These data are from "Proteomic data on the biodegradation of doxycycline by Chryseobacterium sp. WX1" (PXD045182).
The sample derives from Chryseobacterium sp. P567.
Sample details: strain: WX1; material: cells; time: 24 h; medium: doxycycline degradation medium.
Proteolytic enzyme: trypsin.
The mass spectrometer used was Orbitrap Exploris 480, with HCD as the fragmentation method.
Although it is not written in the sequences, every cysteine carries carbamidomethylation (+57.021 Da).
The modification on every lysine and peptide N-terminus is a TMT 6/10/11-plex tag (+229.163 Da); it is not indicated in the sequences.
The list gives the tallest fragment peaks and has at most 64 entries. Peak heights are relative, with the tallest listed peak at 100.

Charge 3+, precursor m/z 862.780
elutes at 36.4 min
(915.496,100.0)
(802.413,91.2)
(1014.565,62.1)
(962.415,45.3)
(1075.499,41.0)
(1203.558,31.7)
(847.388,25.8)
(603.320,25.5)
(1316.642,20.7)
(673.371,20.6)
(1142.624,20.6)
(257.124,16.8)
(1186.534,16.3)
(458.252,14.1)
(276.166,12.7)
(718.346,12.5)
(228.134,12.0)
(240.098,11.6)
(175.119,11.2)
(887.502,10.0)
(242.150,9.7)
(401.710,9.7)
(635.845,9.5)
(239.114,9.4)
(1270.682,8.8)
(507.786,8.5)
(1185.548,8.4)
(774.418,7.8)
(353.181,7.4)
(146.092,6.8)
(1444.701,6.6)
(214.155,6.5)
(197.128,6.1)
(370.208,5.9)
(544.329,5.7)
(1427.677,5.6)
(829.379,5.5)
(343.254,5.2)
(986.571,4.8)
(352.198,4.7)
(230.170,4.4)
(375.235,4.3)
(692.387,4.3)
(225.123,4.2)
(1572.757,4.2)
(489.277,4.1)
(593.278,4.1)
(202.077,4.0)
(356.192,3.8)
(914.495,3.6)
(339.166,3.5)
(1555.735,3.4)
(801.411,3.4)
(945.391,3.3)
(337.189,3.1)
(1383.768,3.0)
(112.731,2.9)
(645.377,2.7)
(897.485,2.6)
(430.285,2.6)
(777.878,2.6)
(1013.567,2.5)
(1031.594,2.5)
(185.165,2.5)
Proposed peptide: LSNEELVQQLQLDEDNNVTR, 99%
Elemental formula: C105[13C]4H181N30[15N]O41; Bond coverage: 19 of 19; Protein match: Beta-ketoacyl-[acyl-carrier-protein] synthase family protein (EU348_12870, A0A411DNZ0); Neutral mass: 2585.318 Da; Order not shown by the fragments: none
Ions assigned:
(915.496,100.0) "b6"
(802.413,91.2) "b5"
(1014.565,62.1) "b7"
(962.415,45.3) "y8"
(1075.499,41.0) "y9"
(1203.558,31.7) "y10"
(847.388,25.8) "y7"
(603.320,25.5) "y5"
(1316.642,20.7) "y11"
(673.371,20.6) "b4"
(1142.624,20.6) "b8"
(257.124,16.8) "int(QQ)"
(1186.534,16.3) "y10-NH3"
(458.252,14.1) "?"
(276.166,12.7) "y2"
(718.346,12.5) "y6"
(228.134,12.0) "int(VQ)"
(240.098,11.6) "?"
(175.119,11.2) "y1"
(887.502,10.0) "a6"
(242.150,9.7) "int(QL)"
(401.710,9.7) "?"
(635.845,9.5) "?"
(239.114,9.4) "?"
(1270.682,8.8) "b9"
(507.786,8.5) "?"
(1185.548,8.4) "y10-H2O"
(774.418,7.8) "a5"
(353.181,7.4) "?"
(146.092,6.8) "?"
(1444.701,6.6) "y12"
(214.155,6.5) "int(QL-CO)"
(197.128,6.1) "?"
(370.208,5.9) "int(QQL)"
(544.329,5.7) "b3"
(1427.677,5.6) "y12-NH3"
(829.379,5.5) "y7-H2O"
(343.254,5.2) "b1"
(986.571,4.8) "a7"
(352.198,4.7) "?"
(230.170,4.4) "intact tag"
(375.235,4.3) "y3"
(692.387,4.3) "?"
(225.123,4.2) "?"
(1572.757,4.2) "y13"
(489.277,4.1) "y4"
(593.278,4.1) "y10-H2O(2+)"
(202.077,4.0) "?"
(356.192,3.8) "int(VQQ)"
(914.495,3.6) "?"
(339.166,3.5) "?"
(1555.735,3.4) "y13-NH3"
(801.411,3.4) "?"
(945.391,3.3) "y8-NH3"
(337.189,3.1) "?"
(1383.768,3.0) "b10"
(112.731,2.9) "?"
(645.377,2.7) "a4"
(897.485,2.6) "b6-H2O"
(430.285,2.6) "b2"
(777.878,2.6) "y13-H2O(2+)"
(1013.567,2.5) "?"
(1031.594,2.5) "?"
(185.165,2.5) "?"